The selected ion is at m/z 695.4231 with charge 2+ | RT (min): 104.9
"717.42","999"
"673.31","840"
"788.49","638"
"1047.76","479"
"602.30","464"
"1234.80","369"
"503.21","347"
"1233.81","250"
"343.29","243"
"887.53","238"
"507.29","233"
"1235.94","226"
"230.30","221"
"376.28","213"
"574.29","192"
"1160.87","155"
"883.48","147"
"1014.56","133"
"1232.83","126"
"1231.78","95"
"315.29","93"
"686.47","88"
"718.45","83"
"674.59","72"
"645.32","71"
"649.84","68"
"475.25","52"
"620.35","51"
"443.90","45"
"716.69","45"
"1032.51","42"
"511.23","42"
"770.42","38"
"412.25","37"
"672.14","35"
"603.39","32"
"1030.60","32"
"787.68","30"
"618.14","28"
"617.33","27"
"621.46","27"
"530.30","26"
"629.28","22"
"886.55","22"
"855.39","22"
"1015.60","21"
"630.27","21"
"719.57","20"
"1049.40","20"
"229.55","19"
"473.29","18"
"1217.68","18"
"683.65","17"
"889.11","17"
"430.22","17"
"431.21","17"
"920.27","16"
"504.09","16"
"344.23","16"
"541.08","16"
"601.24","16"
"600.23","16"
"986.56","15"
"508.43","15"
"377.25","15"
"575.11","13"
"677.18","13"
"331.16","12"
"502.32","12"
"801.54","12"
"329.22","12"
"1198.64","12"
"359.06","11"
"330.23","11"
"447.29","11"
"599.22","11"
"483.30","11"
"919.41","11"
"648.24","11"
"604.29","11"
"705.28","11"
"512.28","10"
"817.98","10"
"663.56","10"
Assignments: y1 (376.28) | y2 (507.29) | y3 (620.35) | y4 (717.42) | y5 (788.49) | y6 (887.53) | y7 (1047.76) | b1 (343.29) | b2 (503.21) | b3 (602.30) | b4 (673.31) | b5 (770.42) | b6 (883.48) | b7 (1014.56) | y7-NH3 (1030.60) | a1 (315.29) | a2 (475.25) | a3 (574.29) | a4 (645.32) | prec-H2O++ (686.47) | y1 isotope (377.25) | b2 isotope (504.09) | y2 isotope (508.43) | y3 isotope (621.46) | y4 isotope (718.45) | b7 isotope (1015.60)
Leading candidate: (tmt)-LC(cam)VAPIMK(tmt)
Assignment confidence: 0.99
Modified residues: a TMT 6/10/11-plex tag on the N-terminus, carbamidomethylation on C2 and a TMT 6/10/11-plex tag on K8; Chemical formula: C57[13C]8H114N12[15N]2O14S2; Theoretical neutral mass: 1388.8289 Da; Mass error: +1.9 ppm; Cleavages seen: 7 of 7; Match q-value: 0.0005; Residues whose order the peaks leave open: none

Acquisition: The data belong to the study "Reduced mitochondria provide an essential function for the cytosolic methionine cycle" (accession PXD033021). The sample derives from Paratrimastix pyriformis. Proteolytic enzyme: trypsin. Acquired on Orbitrap Fusion with CID. MS2 resolution: low (0.5 m/z tolerance).